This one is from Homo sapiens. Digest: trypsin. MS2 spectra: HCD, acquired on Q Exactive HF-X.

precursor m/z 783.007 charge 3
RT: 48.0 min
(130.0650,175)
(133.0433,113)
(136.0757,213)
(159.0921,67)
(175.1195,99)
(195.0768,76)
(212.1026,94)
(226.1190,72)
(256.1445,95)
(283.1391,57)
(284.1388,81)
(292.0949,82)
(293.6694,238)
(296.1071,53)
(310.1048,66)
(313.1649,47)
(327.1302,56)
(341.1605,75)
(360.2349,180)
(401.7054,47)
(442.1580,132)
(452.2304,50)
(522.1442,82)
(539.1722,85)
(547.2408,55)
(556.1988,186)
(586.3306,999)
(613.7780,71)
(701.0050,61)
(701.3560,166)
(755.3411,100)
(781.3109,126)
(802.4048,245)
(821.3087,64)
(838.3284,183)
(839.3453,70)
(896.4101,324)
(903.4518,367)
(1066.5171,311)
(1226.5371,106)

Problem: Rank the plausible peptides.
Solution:
  NPDNDPQGPWC(cam)YTTDPEK(cam)R 90%

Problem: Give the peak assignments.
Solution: imm C(cam) at 133.0433; imm Y at 136.0757; imm W at 159.0921; y1 at 175.1195; b2-NH3 at 195.0768; b2 at 212.1026; internal PQ at 226.1190; internal PW-CO at 256.1445; internal PQG at 283.1391; internal PW at 284.1388; y4 2+ at 293.6694; b3-NH3 at 310.1048; b3 at 327.1302; internal GPW at 341.1605; y2 at 360.2349; y6 2+ at 401.7054; internal PDND at 442.1580; y7 2+ at 452.2304; b5-NH3 at 539.1722; b5 at 556.1988; y4 at 586.3306; y9 2+ at 613.7780; y5 at 701.3560; y11 2+ at 755.3411; b7 at 781.3109; y6 at 802.4048; b8-NH3 at 821.3087; b8 at 838.3284; y14 2+ at 896.4101; y7 at 903.4518; y8 at 1066.5171; y9 at 1226.5371